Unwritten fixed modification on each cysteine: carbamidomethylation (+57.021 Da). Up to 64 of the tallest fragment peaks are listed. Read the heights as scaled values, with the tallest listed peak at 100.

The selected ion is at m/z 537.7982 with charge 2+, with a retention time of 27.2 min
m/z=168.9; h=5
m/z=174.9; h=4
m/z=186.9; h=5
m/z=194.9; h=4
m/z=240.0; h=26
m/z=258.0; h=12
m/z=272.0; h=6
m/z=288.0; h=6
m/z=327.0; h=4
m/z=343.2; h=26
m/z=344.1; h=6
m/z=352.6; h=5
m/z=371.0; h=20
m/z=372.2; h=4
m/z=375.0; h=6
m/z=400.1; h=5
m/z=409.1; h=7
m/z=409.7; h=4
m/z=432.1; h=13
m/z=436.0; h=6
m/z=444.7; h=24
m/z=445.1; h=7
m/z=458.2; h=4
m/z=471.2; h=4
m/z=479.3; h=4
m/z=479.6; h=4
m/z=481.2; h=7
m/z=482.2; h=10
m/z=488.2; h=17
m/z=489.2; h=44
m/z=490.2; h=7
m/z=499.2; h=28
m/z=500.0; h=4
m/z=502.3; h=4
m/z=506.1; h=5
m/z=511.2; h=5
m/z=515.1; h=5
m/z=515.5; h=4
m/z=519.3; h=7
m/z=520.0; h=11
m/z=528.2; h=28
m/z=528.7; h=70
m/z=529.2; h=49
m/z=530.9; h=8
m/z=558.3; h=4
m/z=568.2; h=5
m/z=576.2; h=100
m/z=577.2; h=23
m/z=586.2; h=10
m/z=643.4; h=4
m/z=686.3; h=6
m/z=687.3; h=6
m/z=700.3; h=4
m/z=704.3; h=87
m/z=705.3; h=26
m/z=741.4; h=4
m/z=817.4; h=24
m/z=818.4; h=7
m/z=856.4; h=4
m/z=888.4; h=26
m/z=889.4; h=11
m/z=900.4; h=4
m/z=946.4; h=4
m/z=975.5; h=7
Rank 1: VSALQSGGSLR, probability 0.99
PTMs: none
Formula: C44H79N15O16
Calculated mass: 1073.5829 Da
Precursor mass error: -1.0 ppm
Cleavages seen: 9 of 10
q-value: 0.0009
Measured neutral mass: 1073.582 Da
Peptide ends: one end was not made by the enzyme
Order not shown by the fragments: S9-L10
Peak identities:
m/z=168.9; h=5; label=none
m/z=174.9; h=4; label=y1
m/z=186.9; h=5; label=none
m/z=194.9; h=4; label=none
m/z=240.0; h=26; label=b3-H2O
m/z=258.0; h=12; label=b3
m/z=272.0; h=6; label=none
m/z=288.0; h=6; label=none
m/z=327.0; h=4; label=none
m/z=343.2; h=26; label=a4
m/z=344.1; h=6; label=none
m/z=352.6; h=5; label=y7++
m/z=371.0; h=20; label=b4
m/z=372.2; h=4; label=b4 iso1
m/z=375.0; h=6; label=y3
m/z=400.1; h=5; label=none
m/z=409.1; h=7; label=none
m/z=409.7; h=4; label=none
m/z=432.1; h=13; label=y4
m/z=436.0; h=6; label=none
m/z=444.7; h=24; label=y9++
m/z=445.1; h=7; label=none
m/z=458.2; h=4; label=none
m/z=471.2; h=4; label=none
m/z=479.3; h=4; label=none
m/z=479.6; h=4; label=none
m/z=481.2; h=7; label=b5-H2O
m/z=482.2; h=10; label=b5-NH3
m/z=488.2; h=17; label=y10++
m/z=489.2; h=44; label=y5
m/z=490.2; h=7; label=y5 iso1
m/z=499.2; h=28; label=b5
m/z=500.0; h=4; label=b5 iso1
m/z=502.3; h=4; label=none
m/z=506.1; h=5; label=none
m/z=511.2; h=5; label=none
m/z=515.1; h=5; label=none
m/z=515.5; h=4; label=none
m/z=519.3; h=7; label=none
m/z=520.0; h=11; label=none
m/z=528.2; h=28; label=none
m/z=528.7; h=70; label=precursor-H2O++
m/z=529.2; h=49; label=none
m/z=530.9; h=8; label=none
m/z=558.3; h=4; label=none
m/z=568.2; h=5; label=b6-H2O
m/z=576.2; h=100; label=y6
m/z=577.2; h=23; label=y6 iso1
m/z=586.2; h=10; label=b6
m/z=643.4; h=4; label=b7
m/z=686.3; h=6; label=y7-H2O
m/z=687.3; h=6; label=y7-NH3
m/z=700.3; h=4; label=b8
m/z=704.3; h=87; label=y7
m/z=705.3; h=26; label=y7 iso1
m/z=741.4; h=4; label=none
m/z=817.4; h=24; label=y8
m/z=818.4; h=7; label=y8 iso1
m/z=856.4; h=4; label=none
m/z=888.4; h=26; label=y9
m/z=889.4; h=11; label=y9 iso1
m/z=900.4; h=4; label=b10
m/z=946.4; h=4; label=none
m/z=975.5; h=7; label=y10

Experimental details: Source organism: Rhizobium cf. leguminosarum. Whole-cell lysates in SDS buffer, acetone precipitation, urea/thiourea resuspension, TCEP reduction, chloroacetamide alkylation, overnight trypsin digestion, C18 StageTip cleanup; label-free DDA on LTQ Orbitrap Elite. Recorded for this sample: material: whole cell lysate; treatment: sulfoquinovose. Protease: trypsin. Peptides were fragmented with CID and the spectra were recorded on LTQ Orbitrap Elite. Fragment masses are of low resolution, good to about 0.5 m/z.